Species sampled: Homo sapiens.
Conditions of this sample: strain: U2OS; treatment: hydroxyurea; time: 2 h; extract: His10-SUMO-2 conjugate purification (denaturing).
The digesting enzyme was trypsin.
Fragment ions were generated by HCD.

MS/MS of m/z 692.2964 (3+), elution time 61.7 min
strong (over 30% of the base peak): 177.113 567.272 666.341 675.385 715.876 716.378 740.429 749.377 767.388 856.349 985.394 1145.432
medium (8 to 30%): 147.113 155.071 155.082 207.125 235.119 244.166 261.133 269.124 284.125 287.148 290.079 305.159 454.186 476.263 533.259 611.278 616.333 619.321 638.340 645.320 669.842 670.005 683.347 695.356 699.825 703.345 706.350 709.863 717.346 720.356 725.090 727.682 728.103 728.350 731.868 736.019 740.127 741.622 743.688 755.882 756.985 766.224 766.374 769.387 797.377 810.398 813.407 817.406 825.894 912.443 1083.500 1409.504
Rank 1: [+43.0058]-LHC[+57.0215]IVTYC[+57.0215]EYC[+57.0215]QEEK
Confidence: 99%
Next best: -
Molecular formula: C87H131N23O30S3 | Calculated mass: 2073.8594 Da | Precursor error: +3.8 ppm | Explained intensity: 36% | Backbone bonds with an ion: 9 of 14 | Protein: Zinc finger MYM-type protein 2 (ZMYM2, Q9UBW7) | Taxon: Homo sapiens | Measured neutral mass: 2073.867 Da
Matched peaks: y1 (147.113) | y4 (533.259) | y6 (856.349) | y7 (985.394) | y8 (1145.432) | b3 (454.186) | b4 (567.272) | b5 (666.341) | b6 (767.388) | b6-H2O (749.377) | b7-H2O (912.443)